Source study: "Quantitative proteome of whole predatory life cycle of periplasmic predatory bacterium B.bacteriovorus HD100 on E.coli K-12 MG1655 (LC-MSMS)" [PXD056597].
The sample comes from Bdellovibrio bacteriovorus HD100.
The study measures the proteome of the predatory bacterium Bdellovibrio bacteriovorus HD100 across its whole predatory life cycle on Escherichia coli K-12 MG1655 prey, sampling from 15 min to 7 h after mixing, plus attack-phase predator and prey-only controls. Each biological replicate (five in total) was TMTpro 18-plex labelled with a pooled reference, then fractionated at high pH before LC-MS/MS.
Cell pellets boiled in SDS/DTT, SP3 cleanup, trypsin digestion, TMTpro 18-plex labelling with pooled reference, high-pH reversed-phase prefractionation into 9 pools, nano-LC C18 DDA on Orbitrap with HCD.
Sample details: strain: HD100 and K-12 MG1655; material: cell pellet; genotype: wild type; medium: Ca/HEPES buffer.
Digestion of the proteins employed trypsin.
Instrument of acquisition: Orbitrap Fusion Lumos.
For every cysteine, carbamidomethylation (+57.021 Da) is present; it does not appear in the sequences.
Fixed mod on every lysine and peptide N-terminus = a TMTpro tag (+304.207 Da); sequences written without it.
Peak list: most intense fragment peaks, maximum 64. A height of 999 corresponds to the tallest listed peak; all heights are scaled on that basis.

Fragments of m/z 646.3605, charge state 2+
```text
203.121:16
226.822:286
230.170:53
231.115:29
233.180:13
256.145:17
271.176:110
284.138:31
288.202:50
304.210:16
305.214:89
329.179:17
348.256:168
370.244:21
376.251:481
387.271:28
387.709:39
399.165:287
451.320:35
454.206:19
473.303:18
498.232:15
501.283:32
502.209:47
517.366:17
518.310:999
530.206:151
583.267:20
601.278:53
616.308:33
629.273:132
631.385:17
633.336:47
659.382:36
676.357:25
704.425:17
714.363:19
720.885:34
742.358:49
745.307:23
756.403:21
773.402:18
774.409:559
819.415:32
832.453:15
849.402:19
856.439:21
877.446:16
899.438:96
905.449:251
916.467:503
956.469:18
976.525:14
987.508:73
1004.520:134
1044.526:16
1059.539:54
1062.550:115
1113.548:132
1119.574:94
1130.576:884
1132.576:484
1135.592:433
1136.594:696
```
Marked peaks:
ion	m/z
y2 +LR	288.202
y3 +V	387.271
y4 +M	518.310
y5 +D	633.336
y6 +W	819.415
y7 +P	916.467
b1 +A	376.251
b2 +P	473.303
b3 +W	659.382
b4 +D	774.409
b5 +M	905.449
b6 +V	1004.520
y2-17	271.176
y3-17	370.244
y4-17	501.283
y5-17	616.308
y7-17	899.438
b4-18	756.403
a1	348.256
a3	631.385
a6	976.525
internal MV-28	203.121
internal MV	231.115
internal PW-28	256.145
internal PW	284.138
internal PWD	399.165
internal PWDM	530.206
internal PWDMV	629.273
internal PWDMVL	742.358
whole tag	305.214
Best match: APWDMVLR - 99%
PTMs: only the fixed ones; Calculated mass: 1290.7079 Da; Explained intensity: 54%; Backbone bonds with an ion: 6 of 7; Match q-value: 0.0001; Source protein: Predicted hydrolase or acyltransferase (Bd3483, Q6MHQ7); Protein positions: 136-143; Observed mass: 1290.706 Da